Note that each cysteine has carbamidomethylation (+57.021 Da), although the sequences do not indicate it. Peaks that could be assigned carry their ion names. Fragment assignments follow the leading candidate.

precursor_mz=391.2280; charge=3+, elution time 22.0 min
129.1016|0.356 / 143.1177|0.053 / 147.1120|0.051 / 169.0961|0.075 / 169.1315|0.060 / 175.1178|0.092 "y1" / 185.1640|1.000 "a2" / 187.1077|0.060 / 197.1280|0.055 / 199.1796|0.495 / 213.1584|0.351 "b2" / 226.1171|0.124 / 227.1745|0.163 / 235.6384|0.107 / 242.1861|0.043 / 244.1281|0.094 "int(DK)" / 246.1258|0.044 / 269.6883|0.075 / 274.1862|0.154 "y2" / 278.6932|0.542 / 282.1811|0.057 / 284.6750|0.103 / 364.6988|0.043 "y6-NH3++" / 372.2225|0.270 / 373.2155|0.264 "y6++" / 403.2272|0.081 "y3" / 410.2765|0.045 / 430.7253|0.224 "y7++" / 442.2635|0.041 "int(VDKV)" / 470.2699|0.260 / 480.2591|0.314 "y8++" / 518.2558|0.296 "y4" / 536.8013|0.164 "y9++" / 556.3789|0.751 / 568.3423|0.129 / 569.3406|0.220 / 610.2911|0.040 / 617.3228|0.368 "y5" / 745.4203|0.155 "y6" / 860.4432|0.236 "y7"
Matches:
- VIVDKVDEVR (prob. 0.99)
Error: +1.1 ppm | Bond coverage: 9 of 9 | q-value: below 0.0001 | Observed mass: 1170.662 Da

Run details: The sample was taken from Caenorhabditis elegans. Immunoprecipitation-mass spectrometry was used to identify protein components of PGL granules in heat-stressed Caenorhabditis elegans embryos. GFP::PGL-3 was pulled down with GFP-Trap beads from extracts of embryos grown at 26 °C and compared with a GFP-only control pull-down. Conditions of this sample: material: embryos; treatment: heat stress (26 °C); extract: GFP-Trap immunoprecipitation. The digest was prepared with trypsin. Instrument = Orbitrap Exploris 480; fragmentation = HCD.